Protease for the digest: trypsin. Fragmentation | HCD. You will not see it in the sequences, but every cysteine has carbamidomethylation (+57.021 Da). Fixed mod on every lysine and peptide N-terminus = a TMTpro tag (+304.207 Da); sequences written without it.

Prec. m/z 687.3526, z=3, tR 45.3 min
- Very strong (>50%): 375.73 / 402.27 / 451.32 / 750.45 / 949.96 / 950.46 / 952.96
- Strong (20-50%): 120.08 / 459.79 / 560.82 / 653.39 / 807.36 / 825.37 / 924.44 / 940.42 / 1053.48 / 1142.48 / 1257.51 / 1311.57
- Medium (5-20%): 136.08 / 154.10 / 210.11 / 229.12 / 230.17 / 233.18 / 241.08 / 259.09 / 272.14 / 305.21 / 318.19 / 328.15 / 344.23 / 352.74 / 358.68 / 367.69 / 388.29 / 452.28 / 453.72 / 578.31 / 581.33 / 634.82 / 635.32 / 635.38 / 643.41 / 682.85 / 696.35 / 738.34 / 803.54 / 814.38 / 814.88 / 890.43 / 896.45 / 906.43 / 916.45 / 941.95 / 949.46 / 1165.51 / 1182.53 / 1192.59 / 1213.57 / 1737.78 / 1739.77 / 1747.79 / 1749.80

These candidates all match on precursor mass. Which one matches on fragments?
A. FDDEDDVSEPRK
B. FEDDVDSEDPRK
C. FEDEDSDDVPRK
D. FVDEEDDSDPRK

Answer: C

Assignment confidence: 0.99
Fragment matches:
451.32 y1
402.27 y4(2+)
1257.51 b8
560.82 y7(2+)
459.79 y5(2+)
120.08 immonium F
940.42 b5
1142.48 b7
696.35 b3
305.21 intact tag
682.85 y9(2+)
352.74 y3(2+)
344.23 y3-NH3(2+)
803.54 y4
581.33 b2
452.28 b1